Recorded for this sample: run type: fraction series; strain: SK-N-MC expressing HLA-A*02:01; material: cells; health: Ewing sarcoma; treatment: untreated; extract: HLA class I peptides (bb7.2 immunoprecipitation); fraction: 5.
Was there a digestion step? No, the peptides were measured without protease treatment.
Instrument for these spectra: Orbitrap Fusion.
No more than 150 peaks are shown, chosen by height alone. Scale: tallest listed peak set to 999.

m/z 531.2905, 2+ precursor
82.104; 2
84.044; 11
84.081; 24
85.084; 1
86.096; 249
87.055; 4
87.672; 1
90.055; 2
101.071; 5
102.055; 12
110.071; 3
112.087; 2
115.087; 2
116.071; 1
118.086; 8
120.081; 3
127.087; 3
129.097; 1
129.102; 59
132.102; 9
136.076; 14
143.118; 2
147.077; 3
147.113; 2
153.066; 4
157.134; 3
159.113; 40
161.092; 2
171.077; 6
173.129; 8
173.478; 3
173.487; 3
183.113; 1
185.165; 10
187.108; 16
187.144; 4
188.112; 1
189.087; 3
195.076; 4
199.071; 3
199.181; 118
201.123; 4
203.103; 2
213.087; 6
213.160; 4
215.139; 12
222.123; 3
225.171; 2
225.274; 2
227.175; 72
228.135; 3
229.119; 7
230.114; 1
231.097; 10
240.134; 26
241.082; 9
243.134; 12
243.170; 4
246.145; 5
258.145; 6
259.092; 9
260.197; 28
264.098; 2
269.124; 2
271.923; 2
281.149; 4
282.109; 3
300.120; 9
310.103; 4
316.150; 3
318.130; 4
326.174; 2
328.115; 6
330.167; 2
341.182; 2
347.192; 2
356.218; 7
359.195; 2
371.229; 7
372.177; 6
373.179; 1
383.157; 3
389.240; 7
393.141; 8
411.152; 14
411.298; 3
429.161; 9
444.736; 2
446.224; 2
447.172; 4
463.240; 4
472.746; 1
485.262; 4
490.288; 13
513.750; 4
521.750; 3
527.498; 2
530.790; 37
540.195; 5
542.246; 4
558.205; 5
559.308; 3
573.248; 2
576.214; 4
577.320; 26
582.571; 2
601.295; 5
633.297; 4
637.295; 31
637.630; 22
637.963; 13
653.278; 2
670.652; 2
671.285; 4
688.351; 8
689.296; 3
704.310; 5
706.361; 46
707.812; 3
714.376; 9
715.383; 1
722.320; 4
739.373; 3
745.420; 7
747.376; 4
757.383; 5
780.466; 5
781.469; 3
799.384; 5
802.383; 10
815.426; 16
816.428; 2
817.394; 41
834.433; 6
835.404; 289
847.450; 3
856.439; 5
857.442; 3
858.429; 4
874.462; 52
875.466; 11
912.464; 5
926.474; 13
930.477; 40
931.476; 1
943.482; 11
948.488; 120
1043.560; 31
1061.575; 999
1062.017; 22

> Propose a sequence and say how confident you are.
1. ILEESTEKL	99%

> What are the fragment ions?
1061.575	parent
835.404	y7
86.096	Imm-L/I
948.488	y8
199.181	a2
227.175	b2
706.361	y6
817.394	y7-H2O
930.477	b8
260.197	y2
577.320	y5
240.134	internal EK-H2O
84.081	Imm-K-NH3
490.288	y4
215.139	internal LE-CO
243.134	internal LE
102.055	Imm-E
84.044	Imm-E-H2O
231.097	internal TE
802.383	b7
241.082	internal EE-H2O
132.102	y1
259.092	internal EE
300.120	internal EST-H2O
688.351	y6-H2O
356.218	b3
389.240	y3
371.229	y3-H2O
372.177	internal LEE
171.077	internal ST-H2O
258.145	internal EK
213.087	internal TE-H2O
912.464	b8-H2O
447.172	internal EEST
485.262	b4
318.130	internal EST
243.170	y2-NH3
189.087	internal ST
559.308	y5-H2O
341.182	internal TEK-H2O
446.224	internal STEK
203.103	internal TE-CO
161.092	internal ST-CO
359.195	internal TEK
373.179	internal LEE 13C
931.476	b8 13C
85.084	Imm-K-NH3 13C
Further peaks fit a co-eluting peptide: SVEERITQV (2+), giving y1 118.086, b2 187.108, y2 246.145, b3 316.150, y3 347.192, b5 601.295, b6 714.376, y6 745.420, b7 815.426, y7 874.462, b8 943.482